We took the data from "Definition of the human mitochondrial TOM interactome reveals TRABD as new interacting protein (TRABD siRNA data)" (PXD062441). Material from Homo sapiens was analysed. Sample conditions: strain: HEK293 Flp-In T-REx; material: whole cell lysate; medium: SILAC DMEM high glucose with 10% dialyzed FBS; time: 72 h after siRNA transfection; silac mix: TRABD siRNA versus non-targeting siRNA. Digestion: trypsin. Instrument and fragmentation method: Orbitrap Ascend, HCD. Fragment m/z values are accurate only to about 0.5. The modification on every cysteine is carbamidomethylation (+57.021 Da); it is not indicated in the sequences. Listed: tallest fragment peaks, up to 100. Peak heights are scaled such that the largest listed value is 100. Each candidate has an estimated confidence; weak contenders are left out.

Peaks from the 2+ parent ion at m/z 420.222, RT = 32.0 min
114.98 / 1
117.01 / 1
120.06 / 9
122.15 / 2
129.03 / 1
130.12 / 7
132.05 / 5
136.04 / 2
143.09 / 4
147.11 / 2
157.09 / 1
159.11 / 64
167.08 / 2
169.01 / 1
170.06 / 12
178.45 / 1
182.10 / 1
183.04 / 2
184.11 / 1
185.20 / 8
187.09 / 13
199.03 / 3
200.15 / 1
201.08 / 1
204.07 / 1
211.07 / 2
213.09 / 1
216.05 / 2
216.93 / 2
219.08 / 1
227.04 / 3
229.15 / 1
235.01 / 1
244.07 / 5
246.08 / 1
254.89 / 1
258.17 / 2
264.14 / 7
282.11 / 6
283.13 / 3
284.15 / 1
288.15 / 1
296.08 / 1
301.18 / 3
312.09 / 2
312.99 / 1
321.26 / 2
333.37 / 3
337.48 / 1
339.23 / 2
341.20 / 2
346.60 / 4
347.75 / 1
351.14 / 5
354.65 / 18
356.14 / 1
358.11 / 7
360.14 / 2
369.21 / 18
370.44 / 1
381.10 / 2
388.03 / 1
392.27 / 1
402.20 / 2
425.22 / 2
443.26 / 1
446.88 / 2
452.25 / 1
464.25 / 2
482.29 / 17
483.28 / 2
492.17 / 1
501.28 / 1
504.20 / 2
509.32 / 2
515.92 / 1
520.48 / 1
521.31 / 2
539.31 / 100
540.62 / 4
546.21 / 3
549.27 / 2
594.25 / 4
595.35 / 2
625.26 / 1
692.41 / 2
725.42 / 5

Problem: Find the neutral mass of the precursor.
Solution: Evaluating 2 × (m/z − 1.00728) gives 838.429 Da.

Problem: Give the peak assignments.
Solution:
  185.20 y1
  282.11 y2
  369.21 y3
  482.29 y4
  539.31 y5
  725.42 y6
  301.18 b3
  358.11 b4
  264.14 y2-18
  351.14 y3-18
  464.25 y4-18
  354.65 y6-18^2 or y6-17^2
  159.11 imm. W
  483.28 y4 M+1

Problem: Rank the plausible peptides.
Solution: GGWGISPR(+10), 99%

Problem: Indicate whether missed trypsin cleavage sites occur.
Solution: It has none.

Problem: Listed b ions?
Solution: b3 and b4.